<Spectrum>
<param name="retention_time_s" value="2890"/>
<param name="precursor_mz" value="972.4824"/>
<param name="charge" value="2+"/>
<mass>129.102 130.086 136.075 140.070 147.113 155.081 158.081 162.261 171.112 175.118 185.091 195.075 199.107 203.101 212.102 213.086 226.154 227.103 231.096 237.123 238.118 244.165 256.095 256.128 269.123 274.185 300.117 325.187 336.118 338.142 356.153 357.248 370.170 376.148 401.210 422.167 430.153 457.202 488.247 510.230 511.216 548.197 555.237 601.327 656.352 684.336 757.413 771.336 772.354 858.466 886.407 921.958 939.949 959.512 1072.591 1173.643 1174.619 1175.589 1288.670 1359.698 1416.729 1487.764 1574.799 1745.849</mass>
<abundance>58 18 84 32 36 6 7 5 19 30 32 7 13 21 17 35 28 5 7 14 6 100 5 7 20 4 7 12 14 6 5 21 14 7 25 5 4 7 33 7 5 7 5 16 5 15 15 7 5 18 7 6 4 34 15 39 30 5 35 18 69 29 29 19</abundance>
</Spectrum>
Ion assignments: 1416.729 [y14] | 1173.643 [y11] | 1288.670 [y12] | 959.512 [y9] | 488.247 [y4] | 185.091 [internal-SP] | 175.118 [y1] | 1487.764 [y15] | 1574.799 [y16] | 401.210 [y3] | 203.101 [internal-TT] | 269.123 [internal-PGN] | 171.112 [a2] | 1745.849 [y18] | 1359.698 [y13] | 858.466 [y8] | 601.327 [y5] | 757.413 [y7] | 1072.591 [y10] | 370.170 [b4] | 199.107 [b2] | 510.230 [b6-H2O] | 457.202 [b5] | 256.128 [b3] | 238.118 [b3-H2O] | 921.958 [y19²⁺] | 155.081 [internal-PG] | 511.216 [b6-NH3] | 227.103 [internal-PE] | 356.153 [internal-PGNS]
Call: TPGNSAGADTLTTGVISPER (0.99)
Formula: C80H134N24O32
Monoisotopic mass: 1942.9596 Da
Bond coverage: 17 of 19
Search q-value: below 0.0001
Source protein: Maternal embryonic leucine zipper kinase (Melk, Q61846)
Location: 474-493
Residues the ladder does not order: G14-V15, P18-E19

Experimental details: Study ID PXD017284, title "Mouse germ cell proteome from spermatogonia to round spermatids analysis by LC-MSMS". The sample was prepared from Mus musculus. Recorded for this sample: material: male germ cells; fraction: fraction 1. The peptides come from proteins digested with trypsin. The instrument was Q Exactive HF, and the fragmentation method was HCD.